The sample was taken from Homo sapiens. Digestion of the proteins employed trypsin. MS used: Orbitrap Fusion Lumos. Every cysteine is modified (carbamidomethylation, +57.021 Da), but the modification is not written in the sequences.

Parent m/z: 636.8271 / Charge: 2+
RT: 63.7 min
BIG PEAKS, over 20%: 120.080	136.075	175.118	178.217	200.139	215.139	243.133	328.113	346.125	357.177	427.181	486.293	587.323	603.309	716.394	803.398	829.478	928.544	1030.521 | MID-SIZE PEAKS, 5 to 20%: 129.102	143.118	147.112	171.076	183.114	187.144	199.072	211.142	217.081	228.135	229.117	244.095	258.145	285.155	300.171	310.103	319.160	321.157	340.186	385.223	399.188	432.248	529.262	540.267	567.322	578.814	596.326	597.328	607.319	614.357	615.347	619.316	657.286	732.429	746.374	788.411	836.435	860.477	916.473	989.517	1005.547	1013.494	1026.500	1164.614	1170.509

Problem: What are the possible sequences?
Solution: LENIGMEPLEK
Confidence: 0.99

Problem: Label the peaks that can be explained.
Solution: y1 147.112 | y4 486.293 | y6 746.374 | y7 803.398 | y8 916.473 | y9 1030.521 | b2 243.133 | b3 357.177 | y1-H2O 129.102 | y2-H2O 258.145 | y5-H2O 597.328 | y9-NH3 1013.494 | a2 215.139 | int NIG 285.155 | int EPL 340.186
Probably mixed in: ESEVLIGNLGDK [z=2] - b2 217.081 | y3 319.160 | b3 346.125 | y6 603.309 | y7 716.394 | y8 829.478 | y9 928.544